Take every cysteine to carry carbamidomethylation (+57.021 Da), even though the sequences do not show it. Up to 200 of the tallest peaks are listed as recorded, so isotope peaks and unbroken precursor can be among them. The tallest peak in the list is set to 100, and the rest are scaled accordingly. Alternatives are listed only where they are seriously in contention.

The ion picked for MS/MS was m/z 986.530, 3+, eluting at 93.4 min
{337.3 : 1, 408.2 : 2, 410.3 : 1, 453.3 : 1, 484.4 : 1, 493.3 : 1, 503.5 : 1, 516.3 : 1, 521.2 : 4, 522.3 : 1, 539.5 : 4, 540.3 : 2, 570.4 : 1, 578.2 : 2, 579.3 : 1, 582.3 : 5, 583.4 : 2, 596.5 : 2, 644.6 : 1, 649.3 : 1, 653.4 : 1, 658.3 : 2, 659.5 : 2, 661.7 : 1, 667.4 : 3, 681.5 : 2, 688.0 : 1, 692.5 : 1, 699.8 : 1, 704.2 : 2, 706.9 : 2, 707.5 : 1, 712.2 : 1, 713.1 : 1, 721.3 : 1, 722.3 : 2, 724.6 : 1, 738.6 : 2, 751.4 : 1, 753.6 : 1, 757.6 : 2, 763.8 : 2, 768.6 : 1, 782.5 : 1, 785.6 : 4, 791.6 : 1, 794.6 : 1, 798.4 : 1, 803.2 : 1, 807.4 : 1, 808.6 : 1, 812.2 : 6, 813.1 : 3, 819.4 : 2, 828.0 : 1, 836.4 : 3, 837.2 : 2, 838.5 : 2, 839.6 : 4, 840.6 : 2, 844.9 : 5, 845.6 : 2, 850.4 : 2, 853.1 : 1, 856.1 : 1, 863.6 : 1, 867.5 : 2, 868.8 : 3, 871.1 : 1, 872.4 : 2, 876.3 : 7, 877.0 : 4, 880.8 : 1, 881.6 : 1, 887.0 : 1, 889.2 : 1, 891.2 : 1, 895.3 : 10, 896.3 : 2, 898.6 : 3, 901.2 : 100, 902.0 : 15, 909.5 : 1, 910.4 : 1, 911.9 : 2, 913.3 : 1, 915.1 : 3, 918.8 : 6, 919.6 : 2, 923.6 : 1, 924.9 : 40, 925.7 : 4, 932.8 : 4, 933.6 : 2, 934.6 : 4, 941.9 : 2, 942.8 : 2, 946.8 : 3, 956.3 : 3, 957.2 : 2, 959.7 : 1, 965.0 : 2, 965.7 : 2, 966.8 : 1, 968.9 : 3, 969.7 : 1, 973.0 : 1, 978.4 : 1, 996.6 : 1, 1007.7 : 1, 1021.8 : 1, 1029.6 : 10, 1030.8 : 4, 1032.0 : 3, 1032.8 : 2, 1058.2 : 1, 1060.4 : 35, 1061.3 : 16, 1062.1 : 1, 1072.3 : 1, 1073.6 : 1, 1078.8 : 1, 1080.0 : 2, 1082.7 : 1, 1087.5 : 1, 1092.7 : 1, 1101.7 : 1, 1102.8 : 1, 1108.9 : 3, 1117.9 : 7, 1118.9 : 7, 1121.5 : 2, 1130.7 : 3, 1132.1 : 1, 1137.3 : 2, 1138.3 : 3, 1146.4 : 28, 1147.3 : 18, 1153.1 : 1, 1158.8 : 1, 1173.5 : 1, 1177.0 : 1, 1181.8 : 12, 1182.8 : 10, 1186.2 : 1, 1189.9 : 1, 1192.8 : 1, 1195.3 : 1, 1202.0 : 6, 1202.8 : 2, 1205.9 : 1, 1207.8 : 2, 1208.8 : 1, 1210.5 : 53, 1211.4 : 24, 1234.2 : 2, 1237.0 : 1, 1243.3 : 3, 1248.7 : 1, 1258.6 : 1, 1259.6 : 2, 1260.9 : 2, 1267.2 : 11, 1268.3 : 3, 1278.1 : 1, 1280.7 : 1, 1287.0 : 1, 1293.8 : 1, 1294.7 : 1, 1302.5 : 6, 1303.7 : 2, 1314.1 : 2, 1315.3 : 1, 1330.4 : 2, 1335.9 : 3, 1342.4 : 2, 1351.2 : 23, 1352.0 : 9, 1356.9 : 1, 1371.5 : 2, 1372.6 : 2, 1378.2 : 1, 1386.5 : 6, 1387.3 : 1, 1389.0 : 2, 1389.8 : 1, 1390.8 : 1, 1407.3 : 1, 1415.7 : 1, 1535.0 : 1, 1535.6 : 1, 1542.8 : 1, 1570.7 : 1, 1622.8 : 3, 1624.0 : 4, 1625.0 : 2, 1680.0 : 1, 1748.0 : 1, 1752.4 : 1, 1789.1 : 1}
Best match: SVAPALGAGN(deam)GVVLKPHEETPICGGTLIAK
Match confidence: more likely than not
Peak identities: 408.2 = b5-H2O, 521.2 = b6-H2O, 522.3 = b6-H2O M+1, 539.5 = b6, 667.4 = b8, 785.6 = b17^2, 812.2 = y15^2, 819.4 = y8, 839.6 = b10, 840.6 = b10 M+1, 901.2 = y27^3, 924.9 = y28^3, 1029.6 = y10, 1030.8 = y10 M+1, 1060.4 = y20^2, 1117.9 = y21^2, 1130.7 = y11, 1146.4 = y22^2, 1181.8 = y23^2, 1210.5 = y24^2, 1302.5 = y26^2, 1335.9 = b15, 1351.2 = y27^2, 1386.5 = y28^2, 1622.8 = y15

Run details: Origin (species): Bacillus subtilis subsp. subtilis str. 168. Recorded for this sample: strain: 168 trp+; material: cells; extract: trypsin digest; method: LTQ Orbitrap Elite, CID. Digestion was done with trypsin. The spectra were recorded with CID fragmentation. Fragment tolerance: 0.5 m/z.